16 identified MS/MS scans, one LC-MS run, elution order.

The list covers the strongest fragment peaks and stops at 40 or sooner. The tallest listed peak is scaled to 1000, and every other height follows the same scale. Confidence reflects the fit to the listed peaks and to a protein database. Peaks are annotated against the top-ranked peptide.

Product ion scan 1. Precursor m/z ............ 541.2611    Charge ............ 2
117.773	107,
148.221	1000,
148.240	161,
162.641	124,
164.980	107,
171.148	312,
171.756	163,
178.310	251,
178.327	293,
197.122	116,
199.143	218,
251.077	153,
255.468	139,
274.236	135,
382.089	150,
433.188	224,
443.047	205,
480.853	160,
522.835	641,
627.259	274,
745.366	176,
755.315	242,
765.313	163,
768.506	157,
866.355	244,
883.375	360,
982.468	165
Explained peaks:
- 627.26: y5
- 755.32: y6 +Q
- 883.38: y7 +Q
- 199.14: b2 +VV
- 866.36: y7-NH3
- 433.19: y7-H2O²⁺
- 171.15: a2
First choice: VVQQSDYDK (prob. 90%)
Elemental formula: C46H72N12O18 | Intensity explained: 29% | Bonds covered: 3 of 8

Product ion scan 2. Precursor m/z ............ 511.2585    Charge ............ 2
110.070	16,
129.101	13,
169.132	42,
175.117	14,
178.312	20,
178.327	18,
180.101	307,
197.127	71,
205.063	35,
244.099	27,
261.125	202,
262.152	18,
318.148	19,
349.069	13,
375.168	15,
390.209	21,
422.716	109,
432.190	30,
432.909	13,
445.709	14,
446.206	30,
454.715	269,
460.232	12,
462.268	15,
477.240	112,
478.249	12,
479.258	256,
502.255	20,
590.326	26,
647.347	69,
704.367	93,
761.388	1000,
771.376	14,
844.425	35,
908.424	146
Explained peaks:
- 175.12: y1 +R
- 262.15: y2 +S
- 390.21: y3 +Q
- 477.24: y4 +S
- 590.33: y5 +L
- 647.35: y6 +G
- 704.37: y7 +G
- 761.39: y8 +G
- 908.42: y9 +M(+15.99)
- 454.72: y9²⁺
- 261.13: b2 +IM(+15.99)
- 318.15: b3 +G
- 375.17: b4 +G
- 432.19: b5 +G
- 844.43: y9-CH4SO
- 422.72: y9-CH4SO²⁺
- 445.71: y9-H2O²⁺
- 446.21: y9-NH3²⁺
- 197.13: b2-CH4SO
- 479.26: prec-CH4SO²⁺
- 502.26: prec-H2O²⁺
- 205.06: internal M(+15.99)G
First choice: IM(+15.99)GGGLSQSR (prob. 99%)
Elemental formula: C40H72N14O15S | Intensity explained: 83% | Bonds covered: 9 of 9

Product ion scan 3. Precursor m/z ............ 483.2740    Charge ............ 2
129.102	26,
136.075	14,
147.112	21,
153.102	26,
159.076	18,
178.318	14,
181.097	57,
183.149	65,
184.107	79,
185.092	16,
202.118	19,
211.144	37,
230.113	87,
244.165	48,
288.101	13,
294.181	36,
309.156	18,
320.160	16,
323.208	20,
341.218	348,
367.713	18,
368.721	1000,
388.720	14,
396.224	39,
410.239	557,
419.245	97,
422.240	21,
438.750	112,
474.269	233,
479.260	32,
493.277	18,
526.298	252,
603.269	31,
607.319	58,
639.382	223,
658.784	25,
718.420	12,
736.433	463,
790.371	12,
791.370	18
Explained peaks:
- 147.11: y1 +K
- 244.17: y2 +P
- 341.22: y3 +P
- 526.30: y5 +GQ
- 639.38: y6 +L
- 736.43: y7 +P
- 368.72: y7²⁺
- 419.25: y8²⁺ +T
- 230.11: b3 +AGT
- 129.10: y1-H2O
- 323.21: y3-H2O
- 410.24: y8-H2O²⁺
- 438.75: y9-H2O²⁺
- 309.16: b4-H2O
- 422.24: b5-H2O
- 479.26: b6-H2O
- 607.32: b7-H2O
- 202.12: a3
- 474.27: prec-H2O²⁺
- 159.08: internal GT
- 183.15: internal PL-CO
- 211.14: internal PL
- 396.22: internal PLGQ
- 493.28: internal PLGQP
First choice: AGTPLGQPPK (prob. 99%)
Elemental formula: C43H72N12O13 | Intensity explained: 91% | Bonds covered: 7 of 9

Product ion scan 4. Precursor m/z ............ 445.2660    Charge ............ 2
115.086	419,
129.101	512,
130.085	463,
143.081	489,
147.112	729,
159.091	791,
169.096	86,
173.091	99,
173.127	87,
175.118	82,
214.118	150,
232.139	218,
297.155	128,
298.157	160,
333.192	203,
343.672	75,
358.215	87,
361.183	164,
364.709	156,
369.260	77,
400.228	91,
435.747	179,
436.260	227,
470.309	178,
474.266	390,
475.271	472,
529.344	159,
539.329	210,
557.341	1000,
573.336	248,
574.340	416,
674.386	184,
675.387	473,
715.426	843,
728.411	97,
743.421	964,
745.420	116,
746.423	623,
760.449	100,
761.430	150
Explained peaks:
- 147.11: y1 +K
- 333.19: y2 +W
- 369.26: b3 +RVL
- 470.31: b4 +T
- 557.34: b5 +S
- 743.42: b6 +W
- 129.10: y1-H2O
- 130.09: y1-NH3
- 539.33: b5-H2O
- 529.34: a5
- 715.43: a6
- 436.26: prec-H2O²⁺
- 159.09: imm. W
First choice: RVLTSWK (prob. 90%)
Elemental formula: C41H68N12O10 | Intensity explained: 52% | Bonds covered: 4 of 6
Probable second peptide in the scan: AAATVLEGR [z=2] - b2 143.08, y1 175.12, b3 214.12, y2 232.14, y3 361.18, y4 474.27, y5 573.34, y6 674.39, y7 745.42

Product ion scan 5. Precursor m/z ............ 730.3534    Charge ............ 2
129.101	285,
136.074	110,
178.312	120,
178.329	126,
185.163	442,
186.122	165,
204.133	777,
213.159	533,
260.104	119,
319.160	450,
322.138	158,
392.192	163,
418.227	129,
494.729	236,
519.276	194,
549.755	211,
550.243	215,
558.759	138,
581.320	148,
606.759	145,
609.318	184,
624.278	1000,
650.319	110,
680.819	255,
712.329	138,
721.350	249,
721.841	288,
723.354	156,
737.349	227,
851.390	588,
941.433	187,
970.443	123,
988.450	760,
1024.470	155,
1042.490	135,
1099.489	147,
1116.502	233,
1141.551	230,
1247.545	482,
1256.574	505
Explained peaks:
- 204.13: y2 +GK
- 319.16: y3 +D
- 418.23: y4 +V
- 519.28: y5 +T
- 650.32: y6 +M
- 737.35: y7 +S
- 851.39: y8 +N
- 988.45: y9 +H
- 494.73: y9²⁺
- 1116.50: y10 +Q
- 558.76: y10²⁺
- 1247.55: y11 +M
- 624.28: y11²⁺
- 680.82: y12²⁺ +L
- 213.16: b2 +VL
- 609.32: b5 +MQH
- 723.35: b6 +N
- 941.43: b8 +SM
- 1042.49: b9 +T
- 1141.55: b10 +V
- 1256.57: b11 +D
- 129.10: y1-H2O
- 186.12: y2-H2O
- 970.44: y9-H2O
- 1099.49: y10-NH3
- 549.76: y10-H2O²⁺
- 550.24: y10-NH3²⁺
- 1024.47: b9-H2O
- 185.16: a2
- 581.32: a5
- 721.35: prec-H2O²⁺
- 721.84: prec-NH3²⁺
- 260.10: internal MQ
First choice: VLMQHNSMTVDGK (prob. 99%)
Elemental formula: C60H102N18O20S2 | Intensity explained: 91% | Bonds covered: 11 of 12

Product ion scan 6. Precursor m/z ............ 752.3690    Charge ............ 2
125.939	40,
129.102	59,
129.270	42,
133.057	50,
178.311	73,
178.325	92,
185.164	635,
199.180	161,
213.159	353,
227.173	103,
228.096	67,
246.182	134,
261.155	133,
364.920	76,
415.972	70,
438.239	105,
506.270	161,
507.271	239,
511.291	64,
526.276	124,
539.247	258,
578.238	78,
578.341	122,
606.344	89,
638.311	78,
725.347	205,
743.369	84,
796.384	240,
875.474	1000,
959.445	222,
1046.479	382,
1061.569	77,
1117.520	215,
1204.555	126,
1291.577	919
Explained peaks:
- 261.16: y2 +NK
- 539.25: y4 +YD
- 638.31: y5 +V
- 725.35: y6 +S
- 796.38: y7 +A
- 959.45: y8 +Y
- 1046.48: y9 +S
- 1117.52: y10 +A
- 1204.56: y11 +S
- 1291.58: y12 +S
- 213.16: b2 +IV
- 129.10: y1-H2O
- 185.16: a2
- 743.37: prec-H2O²⁺
First choice: IVSSASYASVYDNK (prob. 99%)
Elemental formula: C66H102N16O24 | Intensity explained: 57% | Bonds covered: 10 of 13

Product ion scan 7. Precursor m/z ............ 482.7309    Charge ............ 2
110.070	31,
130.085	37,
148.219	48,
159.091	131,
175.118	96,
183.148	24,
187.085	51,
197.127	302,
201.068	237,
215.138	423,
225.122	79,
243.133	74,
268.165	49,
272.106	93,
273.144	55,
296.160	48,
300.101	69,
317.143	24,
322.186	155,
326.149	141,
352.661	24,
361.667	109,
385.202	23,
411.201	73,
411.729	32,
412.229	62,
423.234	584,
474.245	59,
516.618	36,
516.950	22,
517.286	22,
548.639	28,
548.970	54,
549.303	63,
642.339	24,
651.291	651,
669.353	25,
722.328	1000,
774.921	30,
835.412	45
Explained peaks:
- 175.12: y1 +R
- 322.19: y2 +F
- 423.23: y3 +T
- 651.29: y4 +C(+125.05)
- 326.15: y4²⁺
- 722.33: y5 +A
- 361.67: y5²⁺
- 835.41: y6 +L
- 243.13: b2 +EL
- 317.14: y4-H2O²⁺
- 352.66: y5-H2O²⁺
- 225.12: b2-H2O
- 296.16: b3-H2O
- 215.14: a2
- 272.11: internal AC(+125.05)-CO
- 300.10: internal AC(+125.05)
First choice: ELAC(+125.05)TFR (prob. 99%)
Elemental formula: C42H65N11O13S | Intensity explained: 70% | Bonds covered: 6 of 6

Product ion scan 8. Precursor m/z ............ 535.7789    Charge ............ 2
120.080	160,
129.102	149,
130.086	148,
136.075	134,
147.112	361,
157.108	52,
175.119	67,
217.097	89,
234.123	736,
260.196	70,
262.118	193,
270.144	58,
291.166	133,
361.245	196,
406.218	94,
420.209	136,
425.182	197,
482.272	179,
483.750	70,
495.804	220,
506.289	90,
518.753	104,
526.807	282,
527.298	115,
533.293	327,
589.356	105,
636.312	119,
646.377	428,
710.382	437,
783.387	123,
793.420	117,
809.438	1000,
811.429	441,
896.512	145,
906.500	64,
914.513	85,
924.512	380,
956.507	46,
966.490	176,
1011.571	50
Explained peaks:
- 147.11: y1 +K
- 291.17: y3 +SG
- 420.21: y4 +E
- 533.29: y5 +I
- 646.38: y6 +I
- 809.44: y7 +Y
- 956.51: y8 +F
- 262.12: b2 +NF
- 425.18: b3 +Y
- 129.10: y1-H2O
- 130.09: y1-NH3
- 234.12: a2
- 120.08: imm. F
- 136.08: imm. Y
First choice: NFYIIESGK (prob. 99%)
Elemental formula: C50H75N11O15 | Intensity explained: 51% | Bonds covered: 7 of 8

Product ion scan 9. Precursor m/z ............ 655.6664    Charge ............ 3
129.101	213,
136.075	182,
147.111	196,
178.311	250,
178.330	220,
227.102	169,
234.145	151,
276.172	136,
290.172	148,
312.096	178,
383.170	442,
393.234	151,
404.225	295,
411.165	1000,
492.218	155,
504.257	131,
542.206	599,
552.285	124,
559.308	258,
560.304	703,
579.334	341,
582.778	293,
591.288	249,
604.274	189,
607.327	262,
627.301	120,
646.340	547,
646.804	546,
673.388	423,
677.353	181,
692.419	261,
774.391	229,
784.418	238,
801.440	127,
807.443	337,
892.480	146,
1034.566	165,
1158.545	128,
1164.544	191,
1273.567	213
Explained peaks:
- 147.11: y1 +K
- 560.30: y6
- 673.39: y7 +L
- 801.44: y8 +Q
- 1158.55: y10 +C(+125.05)E
- 1273.57: y11 +D
- 393.23: b3 +RVH
- 579.33: b5 +SV
- 290.17: b5²⁺
- 692.42: b6 +I
- 807.44: b7 +D
- 404.23: b7²⁺
- 1164.54: b9 +C(+125.05)E
- 582.78: b9²⁺
- 646.80: b10²⁺ +Q
- 129.10: y1-H2O
- 784.42: y8-NH3
First choice: RVHSVIDC(+125.05)EQLGADVAK (prob. 99%)
Elemental formula: C83H137N25O28S | Intensity explained: 44% | Bonds covered: 8 of 16

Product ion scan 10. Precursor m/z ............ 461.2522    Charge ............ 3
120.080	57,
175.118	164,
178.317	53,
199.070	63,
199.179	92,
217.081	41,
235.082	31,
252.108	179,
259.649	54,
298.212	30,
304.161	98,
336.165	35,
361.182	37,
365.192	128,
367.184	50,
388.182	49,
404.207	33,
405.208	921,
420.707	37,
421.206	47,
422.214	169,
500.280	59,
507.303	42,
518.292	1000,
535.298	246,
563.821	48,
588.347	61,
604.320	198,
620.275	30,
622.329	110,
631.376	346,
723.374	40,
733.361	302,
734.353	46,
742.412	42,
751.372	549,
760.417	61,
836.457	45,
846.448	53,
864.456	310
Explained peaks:
- 175.12: y1 +R
- 304.16: y2 +E
- 405.21: y3 +T
- 518.29: y4 +I
- 259.65: y4²⁺
- 631.38: y5 +L
- 760.42: y6 +E
- 252.11: b2 +NH
- 365.19: b3 +L
- 422.21: b4 +G
- 535.30: b5 +L
- 622.33: b6 +S
- 751.37: b7 +E
- 864.46: b8 +L
- 604.32: b11²⁺ +ITE
- 388.18: y3-NH3
- 500.28: y4-H2O
- 742.41: y6-H2O
- 235.08: b2-NH3
- 404.21: b4-H2O
- 733.36: b7-H2O
- 367.18: b7-H2O²⁺
- 846.45: b8-H2O
- 507.30: a5
- 723.37: a7
- 836.46: a8
- 199.07: internal SE-H2O
- 217.08: internal SE
First choice: NHLGLSELITER (prob. 99%)
Elemental formula: C59H100N18O20 | Intensity explained: 90% | Bonds covered: 10 of 11

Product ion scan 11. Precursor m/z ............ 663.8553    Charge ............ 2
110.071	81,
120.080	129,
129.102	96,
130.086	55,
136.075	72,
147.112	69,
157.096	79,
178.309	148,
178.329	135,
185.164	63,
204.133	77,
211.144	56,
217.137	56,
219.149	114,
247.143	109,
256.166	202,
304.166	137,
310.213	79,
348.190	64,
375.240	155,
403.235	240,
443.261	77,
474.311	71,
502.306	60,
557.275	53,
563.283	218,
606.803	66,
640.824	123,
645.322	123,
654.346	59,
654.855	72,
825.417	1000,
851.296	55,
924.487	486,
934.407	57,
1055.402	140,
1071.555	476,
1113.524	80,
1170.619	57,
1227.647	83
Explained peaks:
- 147.11: y1 +K
- 204.13: y2 +G
- 348.19: y4 +GS
- 563.28: y6 +TN
- 825.42: y8 +YV
- 924.49: y9 +V
- 1071.56: y10 +F
- 1170.62: y11 +V
- 1227.65: y12 +G
- 157.10: b2 +VG
- 256.17: b3 +V
- 403.24: b4 +F
- 502.31: b5 +V
- 130.09: y1-NH3
- 645.32: y7-NH3
- 129.10: a2
- 375.24: a4
- 474.31: a5
- 654.86: prec-H2O²⁺
- 219.15: internal VF-CO
- 247.14: internal VF
- 304.17: internal GVF
- 120.08: imm. F
- 136.08: imm. Y
First choice: VGVFVYVTNGSGK (prob. 99%)
Elemental formula: C61H95N15O18 | Intensity explained: 76% | Bonds covered: 9 of 12

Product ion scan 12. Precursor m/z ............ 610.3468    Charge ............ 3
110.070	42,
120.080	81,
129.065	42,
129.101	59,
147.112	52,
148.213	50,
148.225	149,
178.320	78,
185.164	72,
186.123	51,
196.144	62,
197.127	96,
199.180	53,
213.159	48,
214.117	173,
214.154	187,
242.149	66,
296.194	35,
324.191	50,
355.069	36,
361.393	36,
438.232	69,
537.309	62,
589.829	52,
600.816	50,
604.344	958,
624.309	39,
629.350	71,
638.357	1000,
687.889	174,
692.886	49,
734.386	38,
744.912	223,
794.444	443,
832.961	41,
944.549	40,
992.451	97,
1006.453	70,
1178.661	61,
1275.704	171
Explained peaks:
- 147.11: y1 +K
- 944.55: y8
- 1178.66: y10 +SF
- 589.83: y10²⁺
- 1275.70: y11 +P
- 638.36: y11²⁺
- 687.89: y12²⁺ +V
- 744.91: y13²⁺ +N
- 794.44: y14²⁺ +V
- 242.15: b2 +QI
- 129.10: y1-H2O
- 629.35: y11-H2O²⁺
- 324.19: b3-NH3
- 438.23: b4-NH3
- 832.96: b15-H2O²⁺
- 214.15: a2
- 604.34: prec-H2O³⁺
- 185.16: internal IV-CO
- 186.12: internal VN-CO
- 197.13: internal VP
- 213.16: internal IV
- 214.12: internal VN
- 120.08: imm. F
First choice: QIVNVPSFVVRLDSQK (prob. 90%)
Elemental formula: C82H137N23O24 | Intensity explained: 81% | Bonds covered: 7 of 15

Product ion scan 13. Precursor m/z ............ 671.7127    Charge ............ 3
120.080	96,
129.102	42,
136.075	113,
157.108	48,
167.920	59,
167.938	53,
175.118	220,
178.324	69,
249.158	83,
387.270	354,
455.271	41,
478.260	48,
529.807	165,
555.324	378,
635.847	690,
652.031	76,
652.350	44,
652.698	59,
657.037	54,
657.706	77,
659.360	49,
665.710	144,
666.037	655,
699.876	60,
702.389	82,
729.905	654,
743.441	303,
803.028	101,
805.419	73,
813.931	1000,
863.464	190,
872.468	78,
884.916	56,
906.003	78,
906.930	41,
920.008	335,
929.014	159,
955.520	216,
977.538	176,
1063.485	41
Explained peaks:
- 175.12: y1 +R
- 387.27: y3 +VL
- 743.44: y6 +QLD
- 955.52: y8 +PD
- 478.26: y8²⁺
- 729.91: y12²⁺
- 872.47: y15²⁺ +LGD
- 929.01: y16²⁺ +L
- 555.32: b5
- 702.39: b6 +F
- 529.81: b9²⁺ +ISR
- 635.85: b11²⁺ +PD
- 699.88: b12²⁺ +Q
- 813.93: b14²⁺ +LD
- 863.46: b15²⁺ +V
- 920.01: b16²⁺ +L
- 157.11: y1-H2O
- 805.42: b14-NH3²⁺
- 665.71: prec-H2O³⁺
- 666.04: prec-NH3³⁺
- 120.08: imm. F
First choice: RLLGDFISRPDQLDVLR (prob. 99%)
Elemental formula: C89H149N27O26 | Intensity explained: 82% | Bonds covered: 10 of 16

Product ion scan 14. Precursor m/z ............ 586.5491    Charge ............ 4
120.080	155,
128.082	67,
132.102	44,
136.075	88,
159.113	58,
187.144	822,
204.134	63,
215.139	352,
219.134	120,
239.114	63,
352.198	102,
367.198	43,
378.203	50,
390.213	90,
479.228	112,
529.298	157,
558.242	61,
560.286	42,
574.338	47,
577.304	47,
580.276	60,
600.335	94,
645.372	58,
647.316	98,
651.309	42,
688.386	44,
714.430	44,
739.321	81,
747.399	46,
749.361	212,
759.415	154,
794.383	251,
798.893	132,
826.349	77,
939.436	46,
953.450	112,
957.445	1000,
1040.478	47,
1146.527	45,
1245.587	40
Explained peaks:
- 529.30: y5
- 600.34: y6 +A
- 747.40: y7 +F
- 239.11: b2 +TH
- 352.20: b3 +I
- 749.36: b13²⁺
- 798.89: b14²⁺ +V
- 794.38: b7-H2O
- 120.08: imm. F
First choice: THIPFSESSHFINVFAPGDLK (prob. 90%)
Elemental formula: C109H159N27O31 | Intensity explained: 23% | Bonds covered: 6 of 20

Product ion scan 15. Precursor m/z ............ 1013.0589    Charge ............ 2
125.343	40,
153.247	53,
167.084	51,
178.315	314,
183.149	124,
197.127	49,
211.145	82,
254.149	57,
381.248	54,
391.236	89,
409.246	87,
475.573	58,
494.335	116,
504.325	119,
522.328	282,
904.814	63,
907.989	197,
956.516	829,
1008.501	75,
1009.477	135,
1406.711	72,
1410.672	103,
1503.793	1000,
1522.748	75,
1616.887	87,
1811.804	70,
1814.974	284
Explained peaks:
- 1503.79: y15
- 1814.97: y18 +PTL
- 907.99: y18²⁺
- 956.52: y19²⁺ +P
- 211.15: b2 +LP
- 409.25: b4 +PT
- 522.33: b5 +L
- 1616.89: b17
- 391.24: b4-H2O
- 504.33: b5-H2O
- 183.15: a2
- 381.25: a4
- 494.34: a5
First choice: LPPTLPSAQAVQSAALAYAR (prob. 90%)
Elemental formula: C91H149N25O27 | Intensity explained: 73% | Bonds covered: 5 of 19

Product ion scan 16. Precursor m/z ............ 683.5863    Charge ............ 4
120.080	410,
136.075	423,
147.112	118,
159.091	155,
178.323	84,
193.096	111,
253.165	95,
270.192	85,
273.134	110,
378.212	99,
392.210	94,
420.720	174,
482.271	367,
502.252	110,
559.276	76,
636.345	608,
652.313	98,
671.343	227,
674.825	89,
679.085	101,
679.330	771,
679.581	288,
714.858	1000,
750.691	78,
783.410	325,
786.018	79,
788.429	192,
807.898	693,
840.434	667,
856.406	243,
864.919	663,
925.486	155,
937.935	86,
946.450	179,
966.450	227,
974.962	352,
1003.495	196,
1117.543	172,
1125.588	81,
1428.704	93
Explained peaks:
- 147.11: y1 +K
- 788.43: y6
- 925.49: y7 +H
- 671.34: y11²⁺
- 1428.70: y12 +S
- 714.86: y12²⁺
- 807.90: y13²⁺ +W
- 864.92: y14²⁺ +N
- 946.45: y15²⁺ +Y
- 974.96: y16²⁺ +G
- 750.69: y19³⁺ +PGF
- 270.19: b2 +LR
- 482.27: b4 +PD
- 636.35: b6 +PG
- 783.41: b7 +F
- 392.21: b7²⁺
- 840.43: b8 +G
- 420.72: b8²⁺
- 1003.50: b9 +Y
- 502.25: b9²⁺
- 1117.54: b10 +N
- 559.28: b10²⁺
- 652.31: b11²⁺ +W
- 856.41: y14-NH3²⁺
- 937.94: y15-NH3²⁺
- 966.45: y16-NH3²⁺
- 253.17: b2-NH3
- 679.09: prec-H2O⁴⁺
- 679.33: prec-NH3⁴⁺
- 120.08: imm. F
- 136.08: imm. Y
- 159.09: imm. W
- 679.58: prec-NH3⁴⁺ 13C
First choice: LRPDPGFGYNWSTDSLHWQDLVK (prob. 99%)
Elemental formula: C126H179N33O36 | Intensity explained: 94% | Bonds covered: 12 of 22

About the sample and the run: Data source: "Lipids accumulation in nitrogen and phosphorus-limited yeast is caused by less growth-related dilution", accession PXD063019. Species listed for the study: Yarrowia lipolytica and Rhodotorula toruloides. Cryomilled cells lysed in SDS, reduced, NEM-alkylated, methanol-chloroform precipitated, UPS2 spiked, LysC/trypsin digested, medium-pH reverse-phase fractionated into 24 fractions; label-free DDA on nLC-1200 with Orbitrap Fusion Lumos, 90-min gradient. Sample conditions: strain: IFO0880; material: cells; method: label-free data-dependent acquisition, Orbitrap Fusion Lumos. Peptides were generated by digestion with trypsin. These are HCD spectra.